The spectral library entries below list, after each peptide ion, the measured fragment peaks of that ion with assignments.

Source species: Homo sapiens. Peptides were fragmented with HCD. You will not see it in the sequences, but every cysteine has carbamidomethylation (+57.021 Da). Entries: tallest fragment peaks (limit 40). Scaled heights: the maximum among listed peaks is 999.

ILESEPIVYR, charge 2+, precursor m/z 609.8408
120.081   43
159.076   37
167.055   43
175.119   38 "y1"
199.181   552 "a2"
199.198   31
227.176   313 "b2"
229.100   75
234.124   72
239.096   238
243.134   71 "int. LE"
262.119   88
285.009   134
299.062   175
319.142   40
324.197   29 "y5++"
328.115   27
330.166   32 "int. LES"
355.070   999
356.218   29 "b3"
373.080   72
415.037   89
418.994   41
437.252   33 "y3"
496.985   35
525.722   74
647.387   636 "y5"
769.391   29
769.889   101
776.434   93 "y6"
785.411   88
806.401   37
863.464   506 "y7"
955.502   36
956.516   39
969.457   72
974.496   78 "y8-H2O"
975.492   85 "y8-H2O 13C"
992.506   938 "y8"
1105.594   140 "y9"
Assignment confidence: 99%

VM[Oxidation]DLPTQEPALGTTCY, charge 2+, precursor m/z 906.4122
119.081   136
133.043   308 "immonium C(cam)"
136.075   123 "immonium Y"
166.086   132
169.097   123 "int. PA"
185.127   106 "int. AL"
247.111   273 "b2"
262.085   419 "int. TC"
263.067   102 "int. M[Oxidation]D"
272.160   186 "int. LGT"
309.156   145 "int. PTQ-H2O"
324.100   171 "y2-H2O"
325.082   113
327.165   137 "int. PTQ"
342.111   999 "y2"
362.137   983 "b3"
376.155   149 "int. M[Oxidation]DL"
420.153   106 "int. GTTC"
428.213   105
440.249   93 "int. LPTQ"
443.159   281 "y3"
447.227   375 "a4"
456.208   375 "int. PTQE"
475.221   503 "b4"
601.226   168 "y5"
624.297   109 "int. PTQEPA"
628.341   129
714.362   365
737.381   213 "b7-CH4SO"
793.483   252
801.377   133 "b7"
813.412   101
817.335   116
866.424   104 "b8-CH4SO"
882.401   857 "y8"
930.423   336 "b8"
1098.507   105 "b10"
1211.600   111 "b11"
1284.681   194
1337.602   178 "y12"
Assignment confidence: 99%

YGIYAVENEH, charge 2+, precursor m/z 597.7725
110.071   214 "immonium H"
119.049   61
136.075   999 "immonium Y"
143.118   94
148.075   79
156.076   573 "y1"
193.096   107 "a2"
207.112   115 "int. YA-CO"
221.091   668 "b2"
226.081   88 "int. EN-H2O"
235.106   146 "int. YA"
244.092   102 "int. EN"
249.097   132
249.159   215 "int. IY-CO"
267.108   170 "y2-H2O"
277.153   84 "int. IY"
285.118   100 "y2"
289.153   208
292.127   84
334.175   374 "b3"
339.133   73
377.216   61
382.135   65 "y3-NH3"
399.160   334 "y3"
405.212   74 "int. GIYA"
452.217   63
455.188   57
472.203   65 "int. VENE"
510.193   267 "y4-H2O"
511.189   88
528.203   240 "y4"
543.240   110
627.270   530 "y5"
680.298   58 "y6-H2O"
681.283   127 "y6-NH3"
698.308   635 "y6"
706.304   69
843.363   62 "y7-H2O"
844.347   80 "y7-NH3"
861.369   445 "y7"
Assignment confidence: 99%